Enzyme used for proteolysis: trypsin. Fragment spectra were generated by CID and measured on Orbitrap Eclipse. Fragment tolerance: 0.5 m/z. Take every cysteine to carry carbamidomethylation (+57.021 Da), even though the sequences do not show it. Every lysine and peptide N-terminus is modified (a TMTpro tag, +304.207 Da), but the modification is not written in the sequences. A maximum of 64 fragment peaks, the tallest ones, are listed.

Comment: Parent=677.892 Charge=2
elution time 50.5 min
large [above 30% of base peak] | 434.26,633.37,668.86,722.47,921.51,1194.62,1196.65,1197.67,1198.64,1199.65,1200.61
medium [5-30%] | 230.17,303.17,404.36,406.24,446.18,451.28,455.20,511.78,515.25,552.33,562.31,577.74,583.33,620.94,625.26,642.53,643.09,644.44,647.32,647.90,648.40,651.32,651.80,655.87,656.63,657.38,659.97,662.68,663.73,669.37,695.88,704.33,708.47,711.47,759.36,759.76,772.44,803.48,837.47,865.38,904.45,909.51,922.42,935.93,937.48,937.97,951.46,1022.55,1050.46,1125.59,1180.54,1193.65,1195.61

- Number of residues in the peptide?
  Number of residues: 9.

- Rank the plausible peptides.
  {"EPLQHITGR": 0.99}

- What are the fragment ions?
  406.24: a1
434.26: b1
446.18: y4
511.78: b6++
583.33: y5
644.44: b3
668.86: parent-H2O++
711.47: y6
772.44: b4
904.45: y8-NH3
909.51: b5
921.51: y8
922.42: y8 M+1
1022.55: b6
1180.54: b8

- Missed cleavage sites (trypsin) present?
  No missed sites.

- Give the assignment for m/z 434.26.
  That's b1 at m/z 434.26, in other words the first residue (E), charge 1+.